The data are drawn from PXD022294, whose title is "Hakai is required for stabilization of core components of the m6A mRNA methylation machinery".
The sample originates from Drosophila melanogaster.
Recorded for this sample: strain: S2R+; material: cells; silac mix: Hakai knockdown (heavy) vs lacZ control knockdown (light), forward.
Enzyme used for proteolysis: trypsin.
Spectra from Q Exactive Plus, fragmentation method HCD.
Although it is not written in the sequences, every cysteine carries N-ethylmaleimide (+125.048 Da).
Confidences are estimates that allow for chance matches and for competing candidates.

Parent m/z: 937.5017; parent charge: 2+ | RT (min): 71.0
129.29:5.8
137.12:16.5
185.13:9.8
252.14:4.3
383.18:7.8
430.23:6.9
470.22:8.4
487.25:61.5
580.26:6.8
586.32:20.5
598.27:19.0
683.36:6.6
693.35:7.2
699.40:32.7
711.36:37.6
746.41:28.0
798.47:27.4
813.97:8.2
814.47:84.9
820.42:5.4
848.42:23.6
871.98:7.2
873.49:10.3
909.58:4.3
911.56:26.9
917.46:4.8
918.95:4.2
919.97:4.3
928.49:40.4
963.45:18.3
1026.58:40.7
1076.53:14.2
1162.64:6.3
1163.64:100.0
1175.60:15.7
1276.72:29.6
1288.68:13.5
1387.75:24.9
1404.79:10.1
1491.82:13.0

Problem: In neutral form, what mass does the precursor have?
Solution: 1872.989 Da, the result of (m/z minus 1.00728) times 2.

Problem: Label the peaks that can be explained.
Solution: 185.13 is y_1 +R(+10), 430.23 is y_4 +GST, 487.25 is y_5 +G, 586.32 is y_6 +V, 699.40 is y_7 +L, 798.47 is y_8 +V, 911.56 is y_9 +I, 1026.58 is y_10 +D, 1163.64 is y_11 +H, 1276.72 is y_12 +I, 1404.79 is y_13 +Q, 1491.82 is y_14 +S, 746.41 is y_14++, 814.47 is y_15++ +K(+8), 871.98 is y_16++ +D, 383.18 is b_3 +MDK(+8), 470.22 is b_4 +S, 598.27 is b_5 +Q, 711.36 is b_6 +I, 848.42 is b_7 +H, 963.45 is b_8 +D, 1076.53 is b_9 +I, 1175.60 is b_10 +V, 1288.68 is b_11 +L, 1387.75 is b_12 +V, 580.26 is b_5-H2O, 693.35 is b_6-H2O, 683.36 is a_6, 820.42 is a_7, 928.49 is parent-H2O++, 252.14 is int(DK(+8))

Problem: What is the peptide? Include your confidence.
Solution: MDK(+8)SQIHDIVLVGGSTR(+10) (firm, 99%)

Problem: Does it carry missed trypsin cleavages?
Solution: The peptide contains none.

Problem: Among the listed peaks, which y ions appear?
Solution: y1, y4, y5, y6, y7, y8, y9, y10, y11, y12, y13, y14, y15 and y16.

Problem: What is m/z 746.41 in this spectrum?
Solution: m/z 746.41, ion y_14++, the last 14 residues (SQIHDIVLVGGSTR), charge 2+.